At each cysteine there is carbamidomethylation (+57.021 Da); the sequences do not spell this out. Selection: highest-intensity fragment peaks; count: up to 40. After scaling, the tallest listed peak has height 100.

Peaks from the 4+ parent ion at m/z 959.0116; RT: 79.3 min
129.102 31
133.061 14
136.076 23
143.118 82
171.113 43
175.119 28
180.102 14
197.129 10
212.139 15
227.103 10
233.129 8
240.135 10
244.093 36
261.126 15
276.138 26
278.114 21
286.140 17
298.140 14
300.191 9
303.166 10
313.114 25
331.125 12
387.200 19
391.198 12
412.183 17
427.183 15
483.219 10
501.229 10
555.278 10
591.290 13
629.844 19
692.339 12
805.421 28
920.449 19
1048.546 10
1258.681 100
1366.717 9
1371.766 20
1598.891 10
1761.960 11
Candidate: AVDQSVLLM(+15.99)KPEAELSSSAVYNLLPLKDLTGFPDR
Chance of being right: 90%
Modified residues: oxidation on M9
Chemical formula: C171H278N42O55S
Monoisotopic mass: 3831.9968 Da
Share of listed intensity explained: 83%
Backbone bonds with an ion: 15 of 34
Order taken from the database: A1-V2, Q4-S5, V6-K10, P11-V20, N22-L23, P25-L26, G31-F32, P33-D34
Identified fragments: 136.076 = immonium Y, 143.118 = a2, 171.113 = b2, 175.119 = y1, 227.103 = internal PE, 244.093 = internal DQ, 261.126 = internal LM(+15.99), 276.138 = internal M(+15.99)K, 278.114 = internal YN, 286.140 = b3, 298.140 = internal PEA, 300.191 = internal SVL, 313.114 = internal DQS-18, 331.125 = internal DQS, 387.200 = y3, 391.198 = internal YNL, 427.183 = internal PEAE, 483.219 = b5-18, 501.229 = b5, 591.290 = y5, 629.844 = y11(2+), 692.339 = y6, 805.421 = y7, 920.449 = y8, 1048.546 = y9, 1258.681 = y11, 1366.717 = y25(2+), 1371.766 = y12, 1598.891 = y14, 1761.960 = y15

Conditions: Enzyme: trypsin. The spectra come from Q Exactive, and fragmentation was by HCD.